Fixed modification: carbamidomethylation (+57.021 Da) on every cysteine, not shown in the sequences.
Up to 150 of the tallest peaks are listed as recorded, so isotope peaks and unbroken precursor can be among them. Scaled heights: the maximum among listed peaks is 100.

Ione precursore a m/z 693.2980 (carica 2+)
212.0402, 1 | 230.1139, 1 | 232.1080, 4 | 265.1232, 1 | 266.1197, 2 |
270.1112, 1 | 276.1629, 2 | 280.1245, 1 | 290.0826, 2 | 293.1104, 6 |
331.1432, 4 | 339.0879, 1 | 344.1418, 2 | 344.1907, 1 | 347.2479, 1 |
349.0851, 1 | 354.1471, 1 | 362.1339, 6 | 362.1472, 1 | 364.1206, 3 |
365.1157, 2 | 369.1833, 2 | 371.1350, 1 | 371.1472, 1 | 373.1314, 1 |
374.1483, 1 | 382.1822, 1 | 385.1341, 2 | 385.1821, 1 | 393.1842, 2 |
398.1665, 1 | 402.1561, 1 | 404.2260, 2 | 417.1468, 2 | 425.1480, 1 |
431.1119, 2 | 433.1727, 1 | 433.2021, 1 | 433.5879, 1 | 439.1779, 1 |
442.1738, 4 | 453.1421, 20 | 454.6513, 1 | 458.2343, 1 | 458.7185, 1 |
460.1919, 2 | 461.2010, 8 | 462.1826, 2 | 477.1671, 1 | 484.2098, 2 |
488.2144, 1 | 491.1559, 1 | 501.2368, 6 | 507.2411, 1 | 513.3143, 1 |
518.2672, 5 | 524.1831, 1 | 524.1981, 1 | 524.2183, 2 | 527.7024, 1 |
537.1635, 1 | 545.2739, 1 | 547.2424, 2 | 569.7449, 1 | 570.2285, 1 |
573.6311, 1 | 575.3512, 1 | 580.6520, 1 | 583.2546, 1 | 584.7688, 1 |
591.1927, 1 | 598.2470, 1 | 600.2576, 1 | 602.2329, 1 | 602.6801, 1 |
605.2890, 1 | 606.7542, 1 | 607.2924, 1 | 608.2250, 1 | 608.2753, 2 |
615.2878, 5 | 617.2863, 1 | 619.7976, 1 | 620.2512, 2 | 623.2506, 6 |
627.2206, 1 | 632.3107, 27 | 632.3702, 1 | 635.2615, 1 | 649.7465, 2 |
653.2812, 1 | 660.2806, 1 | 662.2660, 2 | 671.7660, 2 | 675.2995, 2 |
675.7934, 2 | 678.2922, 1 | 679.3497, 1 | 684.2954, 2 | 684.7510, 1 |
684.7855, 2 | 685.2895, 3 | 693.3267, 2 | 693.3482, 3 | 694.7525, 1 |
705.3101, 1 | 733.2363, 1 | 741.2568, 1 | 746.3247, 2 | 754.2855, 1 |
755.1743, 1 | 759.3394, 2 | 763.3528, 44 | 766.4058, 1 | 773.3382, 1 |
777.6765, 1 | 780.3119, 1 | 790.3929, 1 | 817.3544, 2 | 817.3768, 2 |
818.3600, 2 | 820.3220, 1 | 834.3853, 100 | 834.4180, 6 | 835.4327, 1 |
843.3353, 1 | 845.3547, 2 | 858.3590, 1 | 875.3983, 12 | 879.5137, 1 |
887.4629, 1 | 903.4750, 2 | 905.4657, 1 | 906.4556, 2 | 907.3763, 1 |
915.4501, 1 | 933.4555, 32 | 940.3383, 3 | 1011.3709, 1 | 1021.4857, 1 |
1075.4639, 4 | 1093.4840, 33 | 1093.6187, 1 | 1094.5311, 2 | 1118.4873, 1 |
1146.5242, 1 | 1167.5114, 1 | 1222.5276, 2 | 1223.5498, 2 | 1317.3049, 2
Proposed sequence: YECVAMNNAGTR (secure)
Formula: C55H88N18O20S2
Precursor mass error: -3.6 ppm
Explained intensity: 62%
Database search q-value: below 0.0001
Interpreted peaks: 276.1629 [y2]; 404.2260 [y4]; 518.2672 [y5]; 632.3107 [y6]; 763.3528 [y7]; 382.1822 [y7++]; 834.3853 [y8]; 933.4555 [y9]; 1093.4840 [y10]; 547.2424 [y10++]; 1222.5276 [y11]; 293.1104 [b2]; 453.1421 [b3]; 623.2506 [b5]; 754.2855 [b6]; 501.2368 [y5-NH3]; 615.2878 [y6-NH3]; 746.3247 [y7-NH3]; 817.3544 [y8-NH3]; 915.4501 [y9-H2O]; 458.2343 [y9-H2O++]; 458.7185 [y9-NH3++]; 1075.4639 [y10-H2O]; 425.1480 [a3]; 684.2954 [parent-H2O++]; 684.7855 [parent-NH3++]; 230.1139 [internal AGT]; 290.0826 [internal EC]; 331.1432 [internal CVA]; 462.1826 [internal CVAM]; 685.2895 [parent-NH3++ 13C]

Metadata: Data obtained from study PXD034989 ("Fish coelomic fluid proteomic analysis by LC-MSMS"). The proteins underwent trypsin digestion. Acquisition instrument: timsTOF Pro.